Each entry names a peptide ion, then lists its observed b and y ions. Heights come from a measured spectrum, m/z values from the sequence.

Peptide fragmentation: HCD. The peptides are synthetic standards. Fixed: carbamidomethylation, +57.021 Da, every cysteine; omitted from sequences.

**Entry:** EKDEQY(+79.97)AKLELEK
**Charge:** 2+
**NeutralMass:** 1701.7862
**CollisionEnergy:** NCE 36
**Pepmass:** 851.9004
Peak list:
147.113	0.890 <y1>
258.145	1.000 <b2>
276.155	0.530 <y2>
373.172	0.450 <b3>
389.239	0.530 <y3>
518.282	0.430 <y4>
631.366	0.250 <y5>
759.461	0.210 <y6>
787.379	0.220 <y12²⁺>
1073.528	0.260 <y8>
1445.656	0.180 <y11>

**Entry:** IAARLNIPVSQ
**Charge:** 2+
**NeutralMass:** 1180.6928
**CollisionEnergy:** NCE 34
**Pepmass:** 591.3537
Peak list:
147.076	0.360 <y1>
185.128	0.030 <b2>
234.108	1.000 <y2>
320.200	0.040 <b6²⁺>
333.177	0.020 <y3>
376.742	0.040 <b7²⁺>
412.267	0.030 <b4>
425.269	0.070 <b8²⁺>
430.230	0.290 <y4>
639.394	0.160 <b6>
752.478	0.390 <b7>
849.531	0.010 <b8>
948.599	0.220 <b9>
997.579	0.020 <y9>
1035.631	0.070 <b10>
1068.616	0.010 <y10>

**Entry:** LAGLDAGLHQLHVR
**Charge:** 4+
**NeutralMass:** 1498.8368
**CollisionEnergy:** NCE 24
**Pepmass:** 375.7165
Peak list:
175.119	0.050 <y1>
185.128	0.100 <b2>
242.150	0.040 <b3>
263.821	0.010 <y6³⁺>
274.187	0.040 <y2>
320.523	0.020 <y8³⁺>
344.202	0.060 <y9³⁺>
382.544	0.020 <y10³⁺>
395.228	0.220 <y6²⁺>
411.246	0.070 <y3>
420.239	0.050 <y11³⁺>
439.246	0.020 <y12³⁺>
451.770	0.040 <y7²⁺>
462.925	0.020 <y13³⁺>
470.261	0.020 <b5>
480.280	0.250 <y8²⁺>
515.799	0.390 <y9²⁺>
524.330	0.080 <y4>
573.312	1.000 <y10²⁺>
629.854	0.110 <y11²⁺>
652.389	0.130 <y5>
658.365	0.230 <y12²⁺>
789.448	0.080 <y6>

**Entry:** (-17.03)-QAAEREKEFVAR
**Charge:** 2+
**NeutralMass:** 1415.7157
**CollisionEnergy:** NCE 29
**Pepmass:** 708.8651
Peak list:
175.119	1.000 <y1>
246.156	0.140 <y2>
254.114	0.030 <b3>
345.224	0.080 <y3>
383.156	0.040 <b4>
492.293	0.670 <y4>
517.791	0.810 <y8²⁺>
536.757	0.070 <b9²⁺>
539.257	0.200 <b5>
586.291	0.080 <b10²⁺>
621.336	0.150 <y5>
621.809	0.060 <b11²⁺>
668.300	0.150 <b6>
749.430	0.250 <y6>
796.395	0.140 <b7>
878.473	0.250 <y7>
925.437	0.430 <b8>
1072.506	0.100 <b9>
1171.574	0.090 <b10>
1242.611	0.500 <b11>

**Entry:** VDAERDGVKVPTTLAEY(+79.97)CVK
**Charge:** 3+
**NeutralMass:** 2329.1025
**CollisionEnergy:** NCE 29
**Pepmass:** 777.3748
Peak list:
136.075	0.030 <imm(Y)>
147.113	0.120 <y1>
215.103	0.030 <b2>
485.751	0.110 <b9²⁺>
532.230	0.110 <y8²⁺>
535.285	0.890 <b10²⁺>
583.812	0.040 <b11²⁺>
631.280	1.000 <y10²⁺>
634.336	0.110 <b12²⁺>
649.242	0.090 <y4>
680.815	0.150 <y11²⁺>
684.859	0.040 <b13²⁺>
686.310	0.050 <b6>
741.402	0.150 <b14²⁺>
743.332	0.040 <b7>
841.441	0.050 <b16²⁺>
842.400	0.410 <b8>
849.321	0.490 <y6>
962.405	0.200 <y7>
970.495	0.310 <b9>
1063.453	0.250 <y8>
1069.564	0.690 <b10>
1164.501	0.120 <y9>
1261.553	0.800 <y10>

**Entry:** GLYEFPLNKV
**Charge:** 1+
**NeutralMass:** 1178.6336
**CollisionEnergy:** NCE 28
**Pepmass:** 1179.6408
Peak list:
246.181	0.030 <y2>
334.176	0.070 <b3>
360.224	0.070 <y3>
463.219	0.100 <b4>
570.361	1.000 <y5>
610.287	0.100 <b5>
707.340	0.080 <b6>
717.429	0.290 <y6>
820.424	0.100 <b7>
846.472	0.070 <y7>
934.467	0.060 <b8>
1009.535	0.050 <y8>
1062.562	0.040 <b9>